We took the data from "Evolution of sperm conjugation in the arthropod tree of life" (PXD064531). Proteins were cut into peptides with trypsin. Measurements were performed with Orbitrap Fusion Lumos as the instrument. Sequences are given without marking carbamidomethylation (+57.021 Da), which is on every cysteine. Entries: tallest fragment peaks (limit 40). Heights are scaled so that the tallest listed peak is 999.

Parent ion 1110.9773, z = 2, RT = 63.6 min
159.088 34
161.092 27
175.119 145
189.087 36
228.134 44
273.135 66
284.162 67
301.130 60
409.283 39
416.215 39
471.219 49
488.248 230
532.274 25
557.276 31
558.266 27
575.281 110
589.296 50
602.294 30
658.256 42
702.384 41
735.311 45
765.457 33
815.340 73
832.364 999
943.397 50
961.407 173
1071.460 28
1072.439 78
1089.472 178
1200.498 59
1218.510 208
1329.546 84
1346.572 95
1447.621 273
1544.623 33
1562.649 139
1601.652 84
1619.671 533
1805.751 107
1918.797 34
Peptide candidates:
* TSINWGDTQEQEPCSPTDR - medium
Measured neutral mass: 2219.940 Da
Assignments: 161.092 a2 | 175.119 y1 | 189.087 b2 | 228.134 int. IN | 273.135 int. NW-CO | 284.162 b3-H2O | 301.130 int. NW | 416.215 b4 | 471.219 y4-NH3 | 488.248 y4 | 557.276 y5-H2O | 575.281 y5 | 602.294 b5 | 658.256 int. PCSPTD | 735.311 y6 | 815.340 y7-NH3 | 832.364 y7 | 943.397 y8-H2O | 961.407 y8 | 1071.460 y9-H2O | 1072.439 y9-NH3 | 1089.472 y9 | 1200.498 y10-H2O | 1218.510 y10 | 1329.546 y11-NH3 | 1346.572 y11 | 1447.621 y12 | 1544.623 y13-H2O | 1562.649 y13 | 1601.652 y14-H2O | 1619.671 y14 | 1805.751 y15